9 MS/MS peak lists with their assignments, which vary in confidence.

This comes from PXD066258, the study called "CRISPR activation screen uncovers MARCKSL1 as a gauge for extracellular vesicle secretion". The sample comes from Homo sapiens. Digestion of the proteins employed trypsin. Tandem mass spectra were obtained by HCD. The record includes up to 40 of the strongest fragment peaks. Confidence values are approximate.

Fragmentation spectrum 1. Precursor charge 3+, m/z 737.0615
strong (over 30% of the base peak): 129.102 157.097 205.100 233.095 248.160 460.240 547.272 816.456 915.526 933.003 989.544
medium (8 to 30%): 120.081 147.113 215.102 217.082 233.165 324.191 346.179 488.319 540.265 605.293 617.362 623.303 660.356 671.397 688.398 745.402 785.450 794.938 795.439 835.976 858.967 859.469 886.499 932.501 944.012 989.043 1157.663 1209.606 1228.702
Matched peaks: y1+ +K 147.11 | y2+ +T 248.16 | y4+ +PD 460.24 | y5+ +S 547.27 | y6+ +I 660.36 | y13++ 745.40 | y14++ +V 794.94 | y15++ +Q 858.97 | y16++ +F 932.50 | y17++ +L 989.04 | b2+ +TM 233.10 | b3+ +L 346.18 | b10+ 1209.61 | y1-H2O+ 129.10 | a2+ 205.10 | internal VG 157.10 | internal DT 217.08 | imm(F) 120.08 | y14++ M+1 795.44 | y15++ M+1 859.47 | y16++ M+1 933.00 | y17++ M+1 989.54
Ranking:
1. TMLFQVGRFEINLISPDTK - 0.99
Formula: C100H161N25O29S
Species: Homo sapiens

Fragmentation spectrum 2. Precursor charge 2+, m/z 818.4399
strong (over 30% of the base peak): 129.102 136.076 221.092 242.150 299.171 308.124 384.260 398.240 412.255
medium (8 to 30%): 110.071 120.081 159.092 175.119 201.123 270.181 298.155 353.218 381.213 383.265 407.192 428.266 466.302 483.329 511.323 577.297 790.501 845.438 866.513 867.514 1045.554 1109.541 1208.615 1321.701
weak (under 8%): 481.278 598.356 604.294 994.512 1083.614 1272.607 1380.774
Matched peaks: y6+ 604.29 | y8+ +LQ 845.44 | y10+ +SI 1045.55 | y11+ +Y 1208.62 | y12+ +L 1321.70 | b3+ +WKL 428.27 | y1-H2O+ 129.10 | b2-NH3+ 298.16 | imm(Y) 136.08 | imm(W) 159.09
Ranking:
1. WKLYSILQGDSPTK - 0.90
Formula: C76H118N18O22
Species: Homo sapiens

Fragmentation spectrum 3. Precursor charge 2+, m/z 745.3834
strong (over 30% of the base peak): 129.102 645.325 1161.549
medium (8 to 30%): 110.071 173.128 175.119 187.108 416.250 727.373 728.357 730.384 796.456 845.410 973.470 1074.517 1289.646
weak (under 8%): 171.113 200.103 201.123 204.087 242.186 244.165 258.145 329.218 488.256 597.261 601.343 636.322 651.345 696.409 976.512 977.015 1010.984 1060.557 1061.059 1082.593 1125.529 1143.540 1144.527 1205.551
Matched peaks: y1+ +R 175.12 | y4+ +NQA 488.26 | y5+ +I 601.34 | y6+ +E 730.38 | y7+ +D 845.41 | y8+ +Q 973.47 | y9+ +T 1074.52 | y10+ +S 1161.55 | y11+ +K 1289.65 | y11++ 645.33 | b2+ +SL 201.12 | b3+ +K 329.22 | b4+ +S 416.25 | y10-H2O+ 1143.54 | y10-NH3+ 1144.53 | y11-H2O++ 636.32 | a2+ 173.13 | internal QA 200.10 | internal LK 242.19
Ranking:
1. SLKSTQDEINQAR - 0.99
Formula: C60H104N20O24
Species: Homo sapiens

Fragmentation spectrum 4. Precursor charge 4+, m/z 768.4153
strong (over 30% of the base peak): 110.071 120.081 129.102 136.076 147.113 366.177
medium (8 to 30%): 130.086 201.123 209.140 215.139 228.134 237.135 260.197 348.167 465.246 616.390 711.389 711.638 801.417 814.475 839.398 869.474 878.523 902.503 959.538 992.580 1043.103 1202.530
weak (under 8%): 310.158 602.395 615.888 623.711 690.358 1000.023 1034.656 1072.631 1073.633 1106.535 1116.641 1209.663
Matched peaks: y1+ +K 147.11 | y2+ +L 260.20 | y14++ 814.48 | y15++ +K 878.52 | y16+++ +L 623.71 | y17++ +D 992.58 | y18++ +T 1043.10 | y19++ +F 1116.64 | y21++ +GE 1209.66 | y23+++ +ST 869.47 | y24+++ +V 902.50 | y25++++ +H 711.39 | b3+ +DLH 366.18 | b4+ +V 465.25 | b8+ 839.40 | b11+ +FTD 1202.53 | y1-H2O+ 129.10 | y1-NH3+ 130.09 | b3-H2O+ 348.17 | a2+ 201.12 | internal HV-CO 209.14 | internal HV 237.14 | imm(H) 110.07 | imm(F) 120.08 | y25++++ M+1 711.64
Ranking:
1. DLHVSTGEFTDLKQQLERDSVVLSLLK - 0.90
Formula: C135H224N36O45
Species: Homo sapiens

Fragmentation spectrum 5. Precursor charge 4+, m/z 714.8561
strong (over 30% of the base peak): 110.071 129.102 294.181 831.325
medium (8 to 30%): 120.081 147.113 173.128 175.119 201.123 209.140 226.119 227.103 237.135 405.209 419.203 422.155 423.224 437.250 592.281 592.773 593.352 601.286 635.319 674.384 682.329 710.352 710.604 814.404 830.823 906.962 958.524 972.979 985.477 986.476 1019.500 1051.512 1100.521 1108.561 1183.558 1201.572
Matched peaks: y1+ +K 147.11 | y5+ 674.38 | y8+ +SEE 1019.50 | y16++ 906.96 | y19++ +SAM 1051.51 | y22+++ +PEI 814.40 | y1-H2O+ 129.10 | parent-H2O++++ 710.35 | parent-NH3++++ 710.60 | imm(H) 110.07
Ranking:
1. ESAKPEISAMSAHDKAALSEEELERK - 0.60

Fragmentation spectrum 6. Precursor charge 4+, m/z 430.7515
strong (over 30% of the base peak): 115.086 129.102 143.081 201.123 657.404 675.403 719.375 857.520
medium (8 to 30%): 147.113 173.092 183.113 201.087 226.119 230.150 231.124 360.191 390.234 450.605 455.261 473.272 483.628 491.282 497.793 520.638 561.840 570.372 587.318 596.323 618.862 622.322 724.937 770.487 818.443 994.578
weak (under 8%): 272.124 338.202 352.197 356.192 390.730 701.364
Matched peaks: y1+ +K 147.11 | y5+ 570.37 | y6+ +S 657.40 | y7+ +L 770.49 | y8+ +S 857.52 | y9+ +H 994.58 | y9++ 497.79 | y10++ +K 561.84 | y11++ +N 618.86 | y12++ +L 675.40 | y12+++ 450.61 | y13++ +V 724.94 | y13+++ 483.63 | b2+ +AA 143.08 | b3+ +E 272.12 | y1-H2O+ 129.10 | a2+ 115.09 | internal AE-CO 173.09 | internal SL-H2O 183.11 | internal AE 201.09 | internal SL 201.12
Ranking:
1. AAEVLNKHSLSGRPLK - 0.99
Formula: C75H130N24O22
Species: Homo sapiens

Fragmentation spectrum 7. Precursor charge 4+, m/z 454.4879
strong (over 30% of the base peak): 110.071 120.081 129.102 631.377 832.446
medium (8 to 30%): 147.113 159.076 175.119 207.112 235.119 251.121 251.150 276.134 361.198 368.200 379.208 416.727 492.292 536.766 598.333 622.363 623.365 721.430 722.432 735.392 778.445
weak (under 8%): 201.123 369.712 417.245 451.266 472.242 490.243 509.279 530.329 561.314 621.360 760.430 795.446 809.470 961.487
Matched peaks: y1+ +R 175.12 | y3+ +YL 451.27 | y4+ +F 598.33 | y5+ +H 735.39 | y5++ 368.20 | y6+ +P 832.45 | y6++ 416.73 | y7+ +E 961.49 | b2+ +HL 251.15 | b3+ +Q 379.21 | b4+ +L 492.29 | y7-H2O++ 472.24 | y8-NH3++ 536.77 | b3-H2O+ 361.20 | b5-H2O+ 561.31 | internal LS 201.12 | internal PH 235.12 | internal FQ 276.13 | imm(H) 110.07 | imm(F) 120.08
Ranking:
1. HLQLSFQEPHFYLR - 0.99
Formula: C86H123N23O21
Species: Homo sapiens

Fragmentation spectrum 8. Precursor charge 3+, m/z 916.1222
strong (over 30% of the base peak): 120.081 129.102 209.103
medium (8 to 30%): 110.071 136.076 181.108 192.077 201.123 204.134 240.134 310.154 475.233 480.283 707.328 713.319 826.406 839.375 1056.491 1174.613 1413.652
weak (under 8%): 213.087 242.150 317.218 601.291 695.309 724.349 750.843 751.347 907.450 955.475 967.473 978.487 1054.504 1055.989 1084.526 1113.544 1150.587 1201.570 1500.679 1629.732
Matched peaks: y1-H2O+ 129.10 | b21-NH3++ 1084.53 | imm(Y) 136.08
Ranking:
1. KDLYANTVLSGGTTM[Oxidation]YPGIADRMQK - 0.40
2. KDLYANTVLSGGTTMYPGIADRM[Oxidation]QK - 0.20

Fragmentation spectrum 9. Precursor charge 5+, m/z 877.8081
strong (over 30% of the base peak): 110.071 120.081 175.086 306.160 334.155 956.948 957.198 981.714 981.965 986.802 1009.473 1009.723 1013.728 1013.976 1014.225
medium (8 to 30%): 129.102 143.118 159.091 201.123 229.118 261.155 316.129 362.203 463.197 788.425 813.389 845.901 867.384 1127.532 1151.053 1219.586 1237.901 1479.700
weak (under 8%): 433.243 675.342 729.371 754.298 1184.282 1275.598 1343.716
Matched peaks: y3+ +GGK 261.16 | y4+ +T 362.20 | y5+ +A 433.24 | y13++ 729.37 | y21++ 1151.05 | y22++ +H 1219.59 | y22+++ 813.39 | b2+ +FW 334.16 | b3+ +E 463.20 | y1-H2O+ 129.10 | a2+ 306.16 | imm(H) 110.07 | imm(F) 120.08 | imm(W) 159.09
Ranking:
1. FWEVISDEHGIDPTGTYHGDSDLQLDRISVYYNEATGGK - 0.60